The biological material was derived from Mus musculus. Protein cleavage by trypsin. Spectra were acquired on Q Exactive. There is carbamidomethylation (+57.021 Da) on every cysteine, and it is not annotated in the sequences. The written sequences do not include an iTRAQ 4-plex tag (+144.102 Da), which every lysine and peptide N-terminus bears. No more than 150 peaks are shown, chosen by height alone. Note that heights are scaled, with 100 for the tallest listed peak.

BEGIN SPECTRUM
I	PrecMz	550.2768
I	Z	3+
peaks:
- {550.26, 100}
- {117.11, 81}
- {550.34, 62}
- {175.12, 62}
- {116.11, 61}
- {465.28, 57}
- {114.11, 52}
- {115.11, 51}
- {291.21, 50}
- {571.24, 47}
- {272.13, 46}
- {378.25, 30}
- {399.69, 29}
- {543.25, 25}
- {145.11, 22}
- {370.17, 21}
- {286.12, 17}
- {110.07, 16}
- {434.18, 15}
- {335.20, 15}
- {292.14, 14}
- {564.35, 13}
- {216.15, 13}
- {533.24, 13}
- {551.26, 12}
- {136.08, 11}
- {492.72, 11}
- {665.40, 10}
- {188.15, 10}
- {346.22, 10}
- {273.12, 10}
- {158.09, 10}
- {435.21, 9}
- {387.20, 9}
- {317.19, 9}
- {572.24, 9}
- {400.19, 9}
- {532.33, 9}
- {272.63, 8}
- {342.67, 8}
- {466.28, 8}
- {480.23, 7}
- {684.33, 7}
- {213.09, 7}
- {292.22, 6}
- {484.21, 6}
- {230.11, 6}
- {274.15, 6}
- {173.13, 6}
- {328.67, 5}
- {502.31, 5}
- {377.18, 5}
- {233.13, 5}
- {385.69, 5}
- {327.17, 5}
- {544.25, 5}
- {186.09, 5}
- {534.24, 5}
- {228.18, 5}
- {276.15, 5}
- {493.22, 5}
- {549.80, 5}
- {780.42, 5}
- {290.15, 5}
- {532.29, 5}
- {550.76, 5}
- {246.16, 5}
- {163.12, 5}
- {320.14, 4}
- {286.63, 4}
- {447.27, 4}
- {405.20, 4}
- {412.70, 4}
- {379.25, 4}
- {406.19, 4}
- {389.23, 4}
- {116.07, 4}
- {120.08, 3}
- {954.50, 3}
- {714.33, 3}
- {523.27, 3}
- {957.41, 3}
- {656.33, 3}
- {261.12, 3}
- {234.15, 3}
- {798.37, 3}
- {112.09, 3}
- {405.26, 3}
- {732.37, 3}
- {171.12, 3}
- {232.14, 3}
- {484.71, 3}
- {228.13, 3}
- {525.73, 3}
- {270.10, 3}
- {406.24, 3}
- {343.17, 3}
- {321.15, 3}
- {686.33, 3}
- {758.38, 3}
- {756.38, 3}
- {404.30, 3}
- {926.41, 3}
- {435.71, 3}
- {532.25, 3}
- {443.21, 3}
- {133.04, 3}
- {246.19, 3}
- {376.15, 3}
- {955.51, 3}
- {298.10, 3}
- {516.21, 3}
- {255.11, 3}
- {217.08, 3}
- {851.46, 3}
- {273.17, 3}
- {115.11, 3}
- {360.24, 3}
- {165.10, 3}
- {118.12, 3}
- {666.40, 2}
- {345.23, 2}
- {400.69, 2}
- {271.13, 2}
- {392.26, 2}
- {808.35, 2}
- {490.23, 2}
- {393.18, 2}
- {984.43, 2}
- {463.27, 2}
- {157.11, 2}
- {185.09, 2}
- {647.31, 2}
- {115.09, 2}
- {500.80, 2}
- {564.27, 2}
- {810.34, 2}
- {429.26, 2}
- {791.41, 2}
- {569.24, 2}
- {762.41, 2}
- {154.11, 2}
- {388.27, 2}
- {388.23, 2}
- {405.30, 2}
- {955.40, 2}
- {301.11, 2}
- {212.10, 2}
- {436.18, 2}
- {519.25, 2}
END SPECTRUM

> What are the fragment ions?
* 291.21 = y1 +K
* 378.25 = y2 +S
* 465.28 = y3 +S
* 564.35 = y4 +V
* 665.40 = y5 +T
* 780.42 = y6 +D
* 851.46 = y7 +A
* 274.15 = b1 +E
* 434.18 = b2 +C
* 571.24 = b3 +H
* 286.12 = b3^2
* 684.33 = b4 +L
* 342.67 = b4^2
* 798.37 = b5 +N
* 399.69 = b5^2
* 435.21 = b6^2 +A
* 984.43 = b7 +D
* 492.72 = b7^2
* 543.25 = b8^2 +T
* 360.24 = y2-H2O
* 447.27 = y3-H2O
* 762.41 = y6-H2O
* 484.21 = b7-NH3^2
* 246.16 = a1
* 406.19 = a2
* 656.33 = a4
* 158.09 = internal NA-CO
* 186.09 = internal NA
* 217.08 = internal DT
* 228.13 = internal LN
* 270.10 = internal CH-CO
* 298.10 = internal CH
* 301.11 = internal NAD
* 110.07 = imm H
* 133.04 = imm C(cam)
* 145.11 = cleaved tag
* 114.11 = tag reporter
* 115.11 = tag reporter
* 115.11 = tag reporter
* 116.11 = tag reporter
* 117.11 = tag reporter
* 118.12 = tag reporter iso1
* 286.63 = b3^2 iso1
* 292.22 = y1 iso1
* 343.17 = b4^2 iso1
* 379.25 = y2 iso1
* 400.19 = b5^2 iso1
* 400.69 = b5^2 iso2
* 435.71 = b6^2 iso1
* 466.28 = y3 iso1
* 484.71 = b7-NH3^2 iso1
* 493.22 = b7^2 iso1
* 572.24 = b3 iso1
* 666.40 = y5 iso1

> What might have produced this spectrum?
* ECHLNADTVSSK, 0.99

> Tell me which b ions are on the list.
b1, b2, b3, b4, b5, b6, b7 and b8.

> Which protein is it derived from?
AP-2 complex subunit beta (Ap2b1, Q9DBG3), residues 856 to 867.

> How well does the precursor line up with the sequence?
We calculate m/z 550.2783, so the error is -2.7 ppm.